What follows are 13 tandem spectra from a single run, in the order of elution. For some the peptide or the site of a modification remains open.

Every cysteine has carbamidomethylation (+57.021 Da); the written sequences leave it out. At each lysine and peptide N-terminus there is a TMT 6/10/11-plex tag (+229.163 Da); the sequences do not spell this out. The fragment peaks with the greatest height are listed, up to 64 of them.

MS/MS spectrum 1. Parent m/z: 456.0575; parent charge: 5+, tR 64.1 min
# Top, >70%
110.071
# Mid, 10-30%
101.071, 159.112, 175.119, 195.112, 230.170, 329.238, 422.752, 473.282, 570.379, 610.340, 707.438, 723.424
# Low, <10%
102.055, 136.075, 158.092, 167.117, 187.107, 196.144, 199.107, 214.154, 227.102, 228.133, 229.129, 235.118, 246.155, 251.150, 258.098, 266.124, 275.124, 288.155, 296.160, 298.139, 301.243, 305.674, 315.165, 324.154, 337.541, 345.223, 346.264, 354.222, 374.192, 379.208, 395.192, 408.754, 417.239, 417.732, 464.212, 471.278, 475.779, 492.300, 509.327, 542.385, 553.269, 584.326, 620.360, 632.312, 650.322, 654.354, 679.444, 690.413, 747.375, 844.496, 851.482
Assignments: immonium H = 110.07, b4 = 707.44, y5 = 610.34, b5++ = 422.75, y4 = 473.28, b1 = 329.24, y1 = 175.12, immonium Q = 101.07, int(SV-CO) = 159.11, b3 = 570.38, int(PP) = 195.11, cleaved tag = 230.17, y6 = 723.42, y5++ = 305.67, int(PPE) = 324.15, b6++ = 471.28, b5 = 844.50, y3 = 345.22, y7 = 851.48, int(HP) = 235.12, a1 = 301.24, int(PE) = 227.10, y2 = 246.16, y7-NH3++ = 417.73, a4 = 679.44, int(HH) = 275.12, int(VQ) = 228.13, int(PE-CO) = 199.11, int(SV) = 187.11, a3 = 542.39, b4++ = 354.22, b10-H2O++ = 654.35, immonium E = 102.06, int(SVQ) = 315.17, b8++ = 584.33, int(PPEA) = 395.19, y1-NH3 = 158.09, int(HQ) = 266.12, int(QIH) = 379.21, int(PEA) = 298.14, int(IH) = 251.15, y2-NH3 = 229.13, b4-NH3 = 690.41, int(PP-CO) = 167.12, y8++ = 475.78
Candidates, best first:
#1 VQIHHPPEASVQIHQVAR with an M+1 precursor: 0.99
Chemical formula: C98[13C]4H164N31[15N]O27; Calculated monoisotopic mass: 2274.2548 Da; Residues the ladder does not order: Q2-I3, P7-E8, A9-S10

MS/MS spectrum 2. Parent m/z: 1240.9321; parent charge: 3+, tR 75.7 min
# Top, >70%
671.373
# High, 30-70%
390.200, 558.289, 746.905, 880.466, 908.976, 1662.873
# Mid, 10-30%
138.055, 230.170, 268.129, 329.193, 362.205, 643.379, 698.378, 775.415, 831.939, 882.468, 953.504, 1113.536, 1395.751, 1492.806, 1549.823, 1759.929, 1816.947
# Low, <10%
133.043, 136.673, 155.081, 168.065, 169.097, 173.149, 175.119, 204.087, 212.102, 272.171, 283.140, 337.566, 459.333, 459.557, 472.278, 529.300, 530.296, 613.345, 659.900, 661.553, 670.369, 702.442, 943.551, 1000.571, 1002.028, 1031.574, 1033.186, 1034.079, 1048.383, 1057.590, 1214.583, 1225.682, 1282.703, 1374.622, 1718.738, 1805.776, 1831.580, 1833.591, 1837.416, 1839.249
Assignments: b4 = 671.37, b1 = 390.20, y17++ = 880.47, y14++ = 746.91, b3 = 558.29, y18++ = 908.98, y16 = 1662.87, y18 = 1816.95, y13 = 1395.75, cleaved tag = 230.17, a1 = 362.21, y14 = 1492.81, y16++ = 831.94, a4 = 643.38, y17 = 1759.93, b7 = 953.50, int(GPP(ox)) = 268.13, y15 = 1549.82, y13++ = 698.38, y15++ = 775.42, b6 = 882.47, b8 = 1113.54, y11 = 1225.68, b9 = 1214.58, y12 = 1282.70, y7 = 943.55, int(GP) = 155.08, y9 = 1057.59, int(PN) = 212.10, int(PNA) = 283.14, y11++ = 613.35, b13 = 1718.74, y8 = 1000.57, a3 = 530.30, y1 = 175.12, y9++ = 529.30, y20++ = 1002.03, y7++ = 472.28, int(PA) = 169.10, b14 = 1805.78, b10 = 1374.62, y4 = 702.44, immonium C(cam) = 133.04
Candidates, best first:
#1 CPALPNACTCTQDSVGPP(ox)GPP(ox)GPAGGP(ox)GAKGP(ox)R: 0.75

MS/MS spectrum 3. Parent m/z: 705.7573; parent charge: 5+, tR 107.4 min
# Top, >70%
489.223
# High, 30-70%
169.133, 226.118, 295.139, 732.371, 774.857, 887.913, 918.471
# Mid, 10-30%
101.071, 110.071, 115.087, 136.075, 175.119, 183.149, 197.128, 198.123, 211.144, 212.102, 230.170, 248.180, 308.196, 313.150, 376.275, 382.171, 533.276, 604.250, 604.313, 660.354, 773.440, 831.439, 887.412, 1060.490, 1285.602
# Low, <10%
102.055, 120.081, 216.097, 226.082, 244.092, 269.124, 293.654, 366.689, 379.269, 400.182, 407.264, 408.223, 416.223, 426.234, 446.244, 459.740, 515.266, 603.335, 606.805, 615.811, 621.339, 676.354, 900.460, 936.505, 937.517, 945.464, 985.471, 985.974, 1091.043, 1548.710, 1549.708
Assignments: y4 = 489.22, b5 = 732.37, y11++ = 774.86, b7 = 918.47, int(PNT-H2O) = 295.14, y13++ M+1 = 887.91, int(PNT) = 313.15, y13++ = 887.41, b6 = 831.44, b4 = 604.31, cleaved tag = 230.17, y5 = 604.25, b3 = 533.28, immonium Q = 101.07, y1 = 175.12, int(PLP) = 308.20, int(PLPV) = 407.26, y15++ M+1 = 985.97, b3-H2O = 515.27, b2 = 446.24, b7-H2O = 900.46, int(PNTCKD) = 945.46, immonium E = 102.06, int(PNTI) = 426.23, y11 M+1 = 1549.71, int(SPNT) = 400.18, y15++ = 985.47, y11 = 1548.71
Candidates, best first:
#1 SESAQVSPNTIPLPVPQPNTCKDN(deam)GPCR with an M+2 precursor: 0.90
Chemical formula: C143[13C]8H246N40[15N]2O50S2; Calculated monoisotopic mass: 3521.7648 Da; Residues the ladder does not order: S1-E2, P8-L13, P14-V15, P16-Q17, P18-D23, G25-C27

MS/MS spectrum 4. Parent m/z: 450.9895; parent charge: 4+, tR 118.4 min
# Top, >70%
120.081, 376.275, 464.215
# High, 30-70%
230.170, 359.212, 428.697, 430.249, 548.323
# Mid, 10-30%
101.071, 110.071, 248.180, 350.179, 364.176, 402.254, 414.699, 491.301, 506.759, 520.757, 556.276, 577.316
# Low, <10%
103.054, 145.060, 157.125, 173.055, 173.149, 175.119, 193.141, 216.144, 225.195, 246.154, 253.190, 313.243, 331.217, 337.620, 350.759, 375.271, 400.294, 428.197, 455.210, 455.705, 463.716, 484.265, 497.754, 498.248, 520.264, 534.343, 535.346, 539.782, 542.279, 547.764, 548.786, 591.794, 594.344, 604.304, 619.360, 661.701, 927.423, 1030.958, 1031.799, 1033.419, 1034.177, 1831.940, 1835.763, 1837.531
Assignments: immonium F = 120.08, y1 = 376.28, cleaved tag = 230.17, y3 = 548.32, b2 = 430.25, b1 = 359.21, y2 = 491.30, immonium Q = 101.07, a2 = 402.25, b3 = 577.32, y4 = 619.36, y2++ = 246.15, a1 = 331.22, int(GD) = 173.06, y10-NH3++ = 604.30, int(GD-CO) = 145.06, y9-H2O++ = 539.78
Candidates, best first:
#1 EAFQEALAAAGDK plus a sodium ion in place of a proton (+21.982 Da), site not determined: 0.90

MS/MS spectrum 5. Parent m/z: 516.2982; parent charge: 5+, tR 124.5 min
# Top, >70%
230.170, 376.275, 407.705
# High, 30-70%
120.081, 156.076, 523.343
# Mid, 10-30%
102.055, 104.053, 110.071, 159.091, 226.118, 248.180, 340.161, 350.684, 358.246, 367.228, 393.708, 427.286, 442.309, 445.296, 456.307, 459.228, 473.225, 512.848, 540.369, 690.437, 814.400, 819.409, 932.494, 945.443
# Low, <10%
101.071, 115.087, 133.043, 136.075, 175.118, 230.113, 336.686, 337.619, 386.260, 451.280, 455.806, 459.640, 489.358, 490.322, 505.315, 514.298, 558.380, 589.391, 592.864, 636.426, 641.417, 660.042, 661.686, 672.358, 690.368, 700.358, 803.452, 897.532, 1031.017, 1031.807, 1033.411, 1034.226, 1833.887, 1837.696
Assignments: b5++ = 407.71, y1 = 376.28, cleaved tag = 230.17, y2 = 523.34, immonium F = 120.08, immonium H = 110.07, b6++ = 473.23, int(PQ) = 226.12, immonium M = 104.05, b1 = 367.23, b5 = 814.40, int(PQN) = 340.16, int(ISK-H2O) = 540.37, immonium E = 102.06, int(SK) = 445.30, b4++ = 350.68, int(SK-H2O) = 427.29, b6 = 945.44, int(ISK) = 558.38, b4 = 700.36, b2 = 514.30, y3 = 636.43, immonium Q = 101.07
Candidates, best first:
#1 HFGENMVISKPQNLFK with an M+1 precursor: 0.98
Chemical formula: C110[13C]12H193N26[15N]3O29S; Calculated monoisotopic mass: 2575.4553 Da; Residues the ladder does not order: G3-E4, V7-N13

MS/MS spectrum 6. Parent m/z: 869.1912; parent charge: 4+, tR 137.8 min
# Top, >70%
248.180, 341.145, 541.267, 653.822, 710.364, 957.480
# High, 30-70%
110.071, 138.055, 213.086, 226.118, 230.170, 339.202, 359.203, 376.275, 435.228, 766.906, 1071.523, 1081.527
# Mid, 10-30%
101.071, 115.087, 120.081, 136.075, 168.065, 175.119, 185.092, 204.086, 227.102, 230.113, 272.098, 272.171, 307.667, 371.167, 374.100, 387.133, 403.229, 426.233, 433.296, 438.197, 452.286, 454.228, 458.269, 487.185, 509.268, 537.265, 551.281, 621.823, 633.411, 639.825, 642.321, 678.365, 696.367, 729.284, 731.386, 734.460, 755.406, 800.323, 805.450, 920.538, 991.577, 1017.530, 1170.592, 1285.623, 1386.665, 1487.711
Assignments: b9++ = 653.82, int(DPQ) = 341.15, y8 = 957.48, b7++ = 541.27, b10++ = 710.36, cleaved tag = 230.17, y3 = 359.20, y9 = 1071.52, int(PQ) = 226.12, immonium H = 110.07, b5++ = 435.23, int(PQL) = 339.20, b7 = 1081.53, int(PD) = 213.09, b11++ = 766.91, y1 = 175.12, y2 = 272.17, b7-CH4SO = 1017.53, int(DPQL) = 454.23, immonium Q = 101.07, b5-CH4SO = 805.45, y4 = 458.27, y6 = 731.39, int(SP) = 185.09, y10 = 1170.59, b4 = 755.41, int(PE) = 227.10, y13 = 1487.71, int(PQLI) = 452.29, b3 = 642.32, int(PEC) = 387.13, y12 = 1386.67, int(PDPQ) = 438.20, y11 = 1285.62, int(PDPQL) = 551.28
Candidates, best first:
#1 M(ox)QHLNPDPQLIPDQITTDVNPECLVSPR with an M+1 precursor: 0.98
Chemical formula: C146[13C]4H243N40[15N]O49S2; Calculated monoisotopic mass: 3471.7329 Da; Residues the ladder does not order: M1-H3, P6-D7, P8-Q9, P12-I15, P21-E22, C23-L24

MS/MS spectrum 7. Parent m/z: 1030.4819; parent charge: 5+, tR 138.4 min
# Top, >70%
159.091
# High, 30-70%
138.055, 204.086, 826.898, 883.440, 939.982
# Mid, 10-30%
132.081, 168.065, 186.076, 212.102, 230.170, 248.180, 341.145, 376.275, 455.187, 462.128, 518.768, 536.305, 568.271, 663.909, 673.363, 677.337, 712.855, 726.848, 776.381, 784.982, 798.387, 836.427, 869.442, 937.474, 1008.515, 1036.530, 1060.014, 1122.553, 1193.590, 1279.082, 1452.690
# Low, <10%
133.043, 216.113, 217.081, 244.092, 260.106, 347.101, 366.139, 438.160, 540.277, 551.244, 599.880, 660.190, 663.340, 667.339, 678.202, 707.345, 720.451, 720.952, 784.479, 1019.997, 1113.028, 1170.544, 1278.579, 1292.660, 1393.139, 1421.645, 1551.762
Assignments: immonium W = 159.09, b12++ = 883.44, b11++ = 826.90, b13++ = 939.98, cleaved tag = 230.17, y3 = 673.36, y2 = 536.31, y16++ = 1060.01, int(PN) = 212.10, int(PNE) = 341.15, y8 = 1193.59, y10 = 1452.69, int(PNEN) = 455.19, int(PNENL) = 568.27, y1 = 376.28, b10++ = 798.39, y10++ = 726.85, y4 = 836.43, y5 = 937.47, b19++ M+1 = 1279.08, y6 = 1008.52, y7 = 1122.55, b4++ = 518.77, b8++ = 712.86, b7++ = 677.34, b4 = 1036.53, y11++ = 776.38, int(CGED) = 462.13, immonium C(cam) = 133.04, int(CGE) = 347.10, b17++ = 1170.54, b14++ = 1020.00, int(PNENLV) = 667.34, int(NE) = 244.09, b19++ = 1278.58, b16++ = 1113.03, int(DT) = 217.08, y9 = 1292.66, y11 = 1551.76, int(VC) = 260.11
Candidates, best first:
#1 CECKPGYAGNGIICGEDTDLDGWPNENLVCVANATYHCK with an M+3 precursor: 0.95
Chemical formula: C210[13C]12H341N56[15N]3O71S5; Calculated monoisotopic mass: 5144.3804 Da; Residues the ladder does not order: C1-K4, P5-Y7, G9-N10, G15-E16, T18-D19, L20-W23, P24-L28

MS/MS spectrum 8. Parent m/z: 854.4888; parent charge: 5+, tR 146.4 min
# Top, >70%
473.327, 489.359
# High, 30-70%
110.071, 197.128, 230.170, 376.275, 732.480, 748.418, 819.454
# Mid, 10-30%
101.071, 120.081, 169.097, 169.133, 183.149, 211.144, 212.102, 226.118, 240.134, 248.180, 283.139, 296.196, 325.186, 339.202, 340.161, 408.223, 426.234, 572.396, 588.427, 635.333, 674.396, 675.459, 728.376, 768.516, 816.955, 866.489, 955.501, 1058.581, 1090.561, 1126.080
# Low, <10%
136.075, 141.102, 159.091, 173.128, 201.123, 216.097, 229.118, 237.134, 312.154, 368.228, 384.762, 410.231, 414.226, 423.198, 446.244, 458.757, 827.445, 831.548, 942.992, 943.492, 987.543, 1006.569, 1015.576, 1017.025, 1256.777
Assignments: y2 = 489.36, y1 = 376.28, b6 = 819.45, y5 = 732.48, int(VP) = 197.13, cleaved tag = 230.17, immonium H = 110.07, b5 = 748.42, int(VP-CO) = 169.13, int(PLN) = 325.19, b4 = 635.33, b15++ = 866.49, int(PL-CO) = 183.15, int(APA) = 240.13, int(PL) = 211.14, b9 = 1058.58, int(AP) = 169.10, b14++ = 816.96, int(PLQVHV) = 674.40, immonium F = 120.08, int(PN) = 212.10, int(PLQ) = 339.20, int(PLNT) = 426.23, y4 = 675.46, y3 = 588.43, immonium Q = 101.07, int(PNQ) = 340.16, int(LS) = 201.12, int(LS-CO) = 173.13, int(AP-CO) = 141.10, y10 = 1256.78, int(VH) = 237.13, b8 = 987.54, y6 = 831.55, int(NT) = 216.10, int(VE) = 229.12
Candidates, best first:
#1 NSFGLAPAAPLQVHVPLSPNQTVEISLPLNTVGSVLK with an M+2 precursor: 0.60
#2 NSFGLAPAAPLQVHVPLSPN(deam)QTVEISLPLNTVGSVLK with an M+1 precursor: 0.20
#3 NSFGLAPAAPLQVHVPLSPNQ(deam)TVEISLPLNTVGSVLK with an M+1 precursor: 0.05
Either deamidation, or the instrument picked a heavier isotope.

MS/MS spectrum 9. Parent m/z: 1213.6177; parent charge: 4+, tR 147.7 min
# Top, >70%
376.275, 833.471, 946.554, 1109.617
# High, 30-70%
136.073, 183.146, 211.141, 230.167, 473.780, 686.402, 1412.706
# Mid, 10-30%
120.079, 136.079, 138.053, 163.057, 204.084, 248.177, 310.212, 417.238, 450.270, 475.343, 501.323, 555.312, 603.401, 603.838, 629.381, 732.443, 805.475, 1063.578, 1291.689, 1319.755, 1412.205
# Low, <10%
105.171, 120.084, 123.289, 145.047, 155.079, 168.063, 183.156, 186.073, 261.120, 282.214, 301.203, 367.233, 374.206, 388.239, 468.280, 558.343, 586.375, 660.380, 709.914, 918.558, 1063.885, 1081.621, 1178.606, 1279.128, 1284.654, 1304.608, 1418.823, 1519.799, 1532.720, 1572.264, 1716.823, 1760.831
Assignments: b9 = 1109.62, b8 = 946.55, b7 = 833.47, y1 = 376.28, immonium Y = 136.07, y22++ M+1 = 1412.71, b6 = 686.40, y2 = 475.34, immonium F = 120.08, y3 = 603.40, y22++ = 1412.21, int(PLV) = 310.21, y7 = 1063.58, b5 = 629.38, a7 = 805.48, y4 = 732.44, b11 = 1319.76, y9 = 1291.69, b3 = 501.32, int(IYP) = 374.21, int(PLVG) = 367.23, a9 = 1081.62, b4 = 558.34, b2 = 388.24, y11 = 1519.80, int(PLVGT) = 468.28, b1 = 301.20, y8 = 1178.61, b12 = 1418.82, a8 = 918.56, y3-NH3 = 586.38
Candidates, best first:
#1 ASIGAGFIYPLVGTMSTMPGLPTRPCFYDIDLDTETEQVK with an M+2 precursor: 0.99
Chemical formula: C212[13C]8H344N48[15N]2O66S3; Calculated monoisotopic mass: 4848.4470 Da; Residues the ladder does not order: P10-L11, G13-M18, P19-D29, I30-D31, T34-T36

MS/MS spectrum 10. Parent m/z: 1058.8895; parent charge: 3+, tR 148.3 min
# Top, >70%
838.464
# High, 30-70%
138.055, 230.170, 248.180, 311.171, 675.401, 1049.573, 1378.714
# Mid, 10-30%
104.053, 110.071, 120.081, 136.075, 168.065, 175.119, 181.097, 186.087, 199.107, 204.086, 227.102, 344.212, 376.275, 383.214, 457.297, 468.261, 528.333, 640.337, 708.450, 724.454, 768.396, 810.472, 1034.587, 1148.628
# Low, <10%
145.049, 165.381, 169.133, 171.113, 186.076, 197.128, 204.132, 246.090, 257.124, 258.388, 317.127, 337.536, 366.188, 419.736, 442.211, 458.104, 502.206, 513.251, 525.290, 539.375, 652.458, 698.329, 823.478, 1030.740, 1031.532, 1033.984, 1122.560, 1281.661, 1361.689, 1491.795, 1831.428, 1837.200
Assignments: b5 = 838.46, b4 = 675.40, y12 = 1378.71, cleaved tag = 230.17, int(PVN) = 311.17, y9 = 1049.57, b3 = 528.33, immonium Y = 136.08, immonium F = 120.08, y6 = 708.45, immonium H = 110.07, b7 = 1034.59, int(PT-H2O) = 181.10, int(PT) = 199.11, b2 = 457.30, b8 = 1148.63, immonium M = 104.05, int(PE) = 227.10, b1 = 344.21, y1 = 175.12, a5 = 810.47, y3 = 383.21, int(AN) = 186.09, int(PV) = 197.13, int(NM) = 246.09, int(PV-CO) = 169.13, y7 = 823.48, int(NMA) = 317.13, y13 = 1491.80, int(ANA) = 257.12, int(PT-CO) = 171.11, y12-NH3 = 1361.69, int(PVNM) = 442.21, y11 = 1281.66, y3-NH3 = 366.19, y9++ = 525.29, int(PVNMA) = 513.25
Candidates, best first:
#1 NLAFYPVNMANAFLPTMPEDLLVHAR with an M+1 precursor: 0.99
Chemical formula: C143[13C]4H226N35[15N]O38S2; Calculated monoisotopic mass: 3172.6405 Da; Residues the ladder does not order: P6-V7, M9-F13, T16-M17, P18-E19, L21-V23, H24-A25

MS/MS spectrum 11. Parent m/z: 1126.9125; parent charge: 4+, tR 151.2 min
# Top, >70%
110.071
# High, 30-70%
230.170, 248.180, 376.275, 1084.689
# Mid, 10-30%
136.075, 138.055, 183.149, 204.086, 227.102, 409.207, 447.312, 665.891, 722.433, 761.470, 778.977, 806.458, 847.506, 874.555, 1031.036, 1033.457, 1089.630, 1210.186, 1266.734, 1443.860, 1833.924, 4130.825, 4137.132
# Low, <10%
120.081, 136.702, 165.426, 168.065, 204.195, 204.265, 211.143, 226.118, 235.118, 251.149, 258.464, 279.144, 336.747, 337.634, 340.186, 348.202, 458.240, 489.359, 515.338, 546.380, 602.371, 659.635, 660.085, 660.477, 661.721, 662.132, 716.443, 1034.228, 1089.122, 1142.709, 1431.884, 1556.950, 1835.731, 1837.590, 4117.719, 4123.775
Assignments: immonium H = 110.07, y8 = 1084.69, cleaved tag = 230.17, y1 = 376.28, b9++ = 722.43, b8++ = 665.89, b17++ = 1210.19, int(PE) = 227.10, y5 = 761.47, y2 = 447.31, y6 = 874.56, b18++ = 1266.73, b10++ = 778.98, b11++ = 847.51, b15++ M+1 = 1089.63, int(IP-CO) = 183.15, b9 = 1443.86, y9-H2O++ = 602.37, int(LH) = 251.15, b10 = 1556.95, y11 = 1431.88, int(IP) = 211.14, int(PIH) = 348.20, b6 = 1142.71, int(EIP) = 340.19, y11++ = 716.44, int(HP) = 235.12, b15++ = 1089.12, y3 = 546.38
Candidates, best first:
#1 KIAELEMGLLHLQQNIEIPEISLPIHPIITNVAK with an M+2 precursor: 0.90
Chemical formula: C198[13C]12H352N47[15N]3O55S; Calculated monoisotopic mass: 4501.6318 Da; Residues the ladder does not order: K1-E6, M7-G8, L12-N15, I16-E17, P19-L23, P24-H26, P27-I28, T30-N31

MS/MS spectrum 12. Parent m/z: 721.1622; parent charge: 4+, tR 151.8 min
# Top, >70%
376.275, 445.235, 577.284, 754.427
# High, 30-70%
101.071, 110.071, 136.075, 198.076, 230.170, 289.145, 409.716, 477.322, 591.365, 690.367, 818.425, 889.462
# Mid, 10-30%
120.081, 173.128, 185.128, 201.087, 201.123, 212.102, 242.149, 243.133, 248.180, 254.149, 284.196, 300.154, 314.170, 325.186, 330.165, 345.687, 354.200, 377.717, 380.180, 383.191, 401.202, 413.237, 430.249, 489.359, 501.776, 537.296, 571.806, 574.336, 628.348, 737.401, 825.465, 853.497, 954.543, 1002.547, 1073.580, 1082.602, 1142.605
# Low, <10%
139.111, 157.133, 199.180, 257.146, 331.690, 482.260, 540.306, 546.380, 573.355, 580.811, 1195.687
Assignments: y4 = 754.43, y1 = 376.28, b3 = 577.28, b6 = 889.46, y3 = 591.37, cleaved tag = 230.17, immonium Y = 136.08, y2 = 477.32, immonium Q = 101.07, b4 = 690.37, b5 = 818.43, y6 = 954.54, y5 = 853.50, int(LQ) = 242.15, int(SL-CO) = 173.13, int(SL) = 201.12, int(ASLE) = 401.20, y4++ = 377.72, int(LEAV) = 413.24, y4-NH3 = 737.40, b2 = 430.25, int(LE) = 243.13, int(EA) = 201.09, b6-CH4SO = 825.47, y3-NH3 = 574.34, b9-H2O = 1142.61, int(EAV) = 300.15, b7 = 1002.55, int(LEA) = 314.17, b8 = 1073.58, y7 = 1082.60, int(SLE) = 330.17, int(AVL) = 284.20, int(AL) = 185.13, int(AL-CO) = 157.13, y8 = 1195.69, y3-H2O = 573.36
Candidates, best first:
#1 AEM(ox)LQALASLEAVLLQTVYNTK with an M+1 precursor: 0.99
Chemical formula: C123[13C]8H220N28[15N]2O39S; Calculated monoisotopic mass: 2879.6084 Da; Residues the ladder does not order: A1-E2, S9-L14

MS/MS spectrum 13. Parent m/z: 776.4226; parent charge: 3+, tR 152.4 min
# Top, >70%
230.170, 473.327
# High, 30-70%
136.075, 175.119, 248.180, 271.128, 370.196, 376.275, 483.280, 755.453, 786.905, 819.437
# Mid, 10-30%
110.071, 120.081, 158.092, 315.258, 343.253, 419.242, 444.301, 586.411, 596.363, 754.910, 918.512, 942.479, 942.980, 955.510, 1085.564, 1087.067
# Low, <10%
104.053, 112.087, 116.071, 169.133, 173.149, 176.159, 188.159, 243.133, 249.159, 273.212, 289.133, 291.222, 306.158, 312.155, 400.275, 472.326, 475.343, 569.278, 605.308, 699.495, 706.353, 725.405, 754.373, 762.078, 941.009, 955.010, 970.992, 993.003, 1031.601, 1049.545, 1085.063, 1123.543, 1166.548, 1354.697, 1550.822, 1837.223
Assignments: cleaved tag = 230.17, y1 = 175.12, immonium Y = 136.08, b5 = 755.45, y14++ = 786.91, y7 = 819.44, b1 = 343.25, b2 = 444.30, a1 = 315.26, y3 = 419.24, y17++ M+1 = 942.98, b6 = 918.51, y17++ = 942.48, y1-NH3 = 158.09, int(PVD) = 312.16, immonium R-NH3 = 112.09, immonium M = 104.05, y11-NH3 = 1166.55, y2-NH3 = 289.13, b7 = 1031.60, y18++ = 993.00, y6 = 706.35, y5 = 605.31, y2 = 306.16
Candidates, best first:
#1 LTPVDYLLGVADLTGELMR, carrying a sodium ion in place of a proton (+21.982 Da) at an undetermined site: 0.90

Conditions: Material from Mus musculus was analysed. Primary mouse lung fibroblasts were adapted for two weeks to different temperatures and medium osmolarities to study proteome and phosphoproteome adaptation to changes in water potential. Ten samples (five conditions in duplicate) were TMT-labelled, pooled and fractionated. The digesting enzyme was trypsin. Run on Q Exactive, fragmented with HCD.